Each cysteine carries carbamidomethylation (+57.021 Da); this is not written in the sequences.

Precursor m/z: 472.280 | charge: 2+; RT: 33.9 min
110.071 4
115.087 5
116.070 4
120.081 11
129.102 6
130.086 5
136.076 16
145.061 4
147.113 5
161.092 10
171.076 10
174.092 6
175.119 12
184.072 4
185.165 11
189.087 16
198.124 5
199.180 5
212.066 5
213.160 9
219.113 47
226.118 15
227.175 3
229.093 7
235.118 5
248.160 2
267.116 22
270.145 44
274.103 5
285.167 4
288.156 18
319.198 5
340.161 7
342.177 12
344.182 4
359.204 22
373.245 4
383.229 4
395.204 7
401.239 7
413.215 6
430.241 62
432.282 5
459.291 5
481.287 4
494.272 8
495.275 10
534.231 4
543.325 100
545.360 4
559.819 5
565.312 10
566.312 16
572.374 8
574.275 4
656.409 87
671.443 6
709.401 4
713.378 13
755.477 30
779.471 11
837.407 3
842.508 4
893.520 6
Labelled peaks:
175.119  y1
359.204  y3
430.241  y4
543.325  y5
656.409  y6
755.477  y7
842.508  y8
189.087  b2
288.156  b3
401.239  b4
342.177  y3-NH3
413.215  y4-NH3
171.076  b2-H2O
270.145  b3-H2O
383.229  b4-H2O
161.092  a2
373.245  a4
185.165  internal-VL-CO
199.180  internal-LI-CO
213.160  internal-VL
227.175  internal-LI
Peptide candidates:
1. TSVLIAPSR	fairly confident, 90%
Molecular formula: C41H74N12O13; Calculated monoisotopic mass: 942.5498 Da; Intensity explained: 59%; Cleavages seen: 7 of 8; Protein: Protein FAM8A1 (FAM8A1, Q9UBU6); Species: Homo sapiens

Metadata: Taxonomy: Homo sapiens. Peptide fragmentation: HCD.